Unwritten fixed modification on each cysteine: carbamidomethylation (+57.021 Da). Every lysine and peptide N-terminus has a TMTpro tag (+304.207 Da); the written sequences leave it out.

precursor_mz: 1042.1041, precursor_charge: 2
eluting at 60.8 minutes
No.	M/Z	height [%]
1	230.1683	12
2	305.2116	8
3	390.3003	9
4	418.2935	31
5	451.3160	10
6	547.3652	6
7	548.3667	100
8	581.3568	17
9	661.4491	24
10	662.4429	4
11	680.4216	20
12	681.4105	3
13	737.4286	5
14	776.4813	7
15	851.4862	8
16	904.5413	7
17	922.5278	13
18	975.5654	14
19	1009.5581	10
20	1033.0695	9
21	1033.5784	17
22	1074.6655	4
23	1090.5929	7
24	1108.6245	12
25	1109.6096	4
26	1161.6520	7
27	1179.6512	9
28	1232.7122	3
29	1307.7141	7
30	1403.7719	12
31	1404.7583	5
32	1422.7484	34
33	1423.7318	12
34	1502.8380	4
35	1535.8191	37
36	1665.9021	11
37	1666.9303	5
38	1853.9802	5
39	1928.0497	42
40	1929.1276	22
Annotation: y1 451.3160; y2 548.3667; y3 661.4491; y4 776.4813; y5 904.5413; y6 975.5654; y9 1232.7122; y11 1403.7719; y12 1502.8380; y13 1665.9021; b1 418.2935; b2 581.3568; b3 680.4216; b5 851.4862; b6 922.5278; b7 1009.5581; b8 1108.6245; b9 1179.6512; b10 1307.7141; b11 1422.7484; b12 1535.8191; b8-H2O 1090.5929; b9-H2O 1161.6520; b11-H2O 1404.7583; a1 390.3003; prec-NH3++ 1033.5784; intact tag 305.2116
ID: IYVGNASVAQDIPK
Certainty: 90%
Modifications: only the fixed ones
Formula: C82[13C]14H157N19[15N]4O27
Monoisotopic mass: 2082.1970 Da
Mass error: -1.6 ppm
Explained intensity: 77%
Backbone bonds with an ion: 12 of 13
Order not shown by the fragments: G4-N5

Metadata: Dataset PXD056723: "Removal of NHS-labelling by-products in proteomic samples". Organisms in this study: Homo sapiens and Bos taurus. Tryptic digests labelled with TMTpro, quenched/treated with Tris, hydroxylamine or methylamine (or methanol, ammonium hydroxide for protein mix, 3 h); channels pooled and phosphopeptides enriched with magnetic Zr IMAC beads; LC-MS/MS on Orbitrap Ascend. Recorded for this sample: strain: Expi293; material: cell line tryptic peptides; treatment: Tris quench. Enzyme: trypsin. Spectra were acquired by HCD fragmentation; the instrument was Orbitrap Ascend.